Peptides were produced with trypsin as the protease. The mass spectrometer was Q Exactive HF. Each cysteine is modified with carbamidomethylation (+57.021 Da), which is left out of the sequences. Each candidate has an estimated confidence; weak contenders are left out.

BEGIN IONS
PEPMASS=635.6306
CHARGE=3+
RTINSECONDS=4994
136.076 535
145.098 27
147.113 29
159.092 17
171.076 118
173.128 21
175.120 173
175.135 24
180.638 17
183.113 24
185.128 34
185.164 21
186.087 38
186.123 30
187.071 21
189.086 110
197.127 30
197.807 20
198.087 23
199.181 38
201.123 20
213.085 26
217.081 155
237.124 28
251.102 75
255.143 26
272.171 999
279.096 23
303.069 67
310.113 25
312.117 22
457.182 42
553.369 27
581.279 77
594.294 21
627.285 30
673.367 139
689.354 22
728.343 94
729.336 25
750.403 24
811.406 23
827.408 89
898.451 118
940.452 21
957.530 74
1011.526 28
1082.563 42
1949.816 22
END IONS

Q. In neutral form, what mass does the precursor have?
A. It is 1903.870 Da, since (m/z − 1.00728) × 3 gives that value.

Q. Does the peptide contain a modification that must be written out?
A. No, none to report.

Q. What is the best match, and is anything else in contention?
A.
  TDYGQEEAIAVFGHDPR - 99%

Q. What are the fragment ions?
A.
136.076,imm Y
175.120,y1
185.128,int AI
186.087,int GQ
189.086,a2
213.085,int DP
217.081,b2
251.102,int DY-CO
255.143,y2-NH3
272.171,y2
279.096,int DY
310.113,int GHD
457.182,int FGHD
581.279,y5
728.343,y6
827.408,y7
898.451,y8
1011.526,y9
1082.563,y10

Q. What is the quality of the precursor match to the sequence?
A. m/z (calc) = 635.6306; error = 0.0 ppm.

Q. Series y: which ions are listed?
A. y1, y2, y5, y6, y7, y8, y9 and y10.

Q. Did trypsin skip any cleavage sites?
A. Count: 0.

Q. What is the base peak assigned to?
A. Peak m/z 272.171 -> y2: the last 2 residues (PR), charge 1+.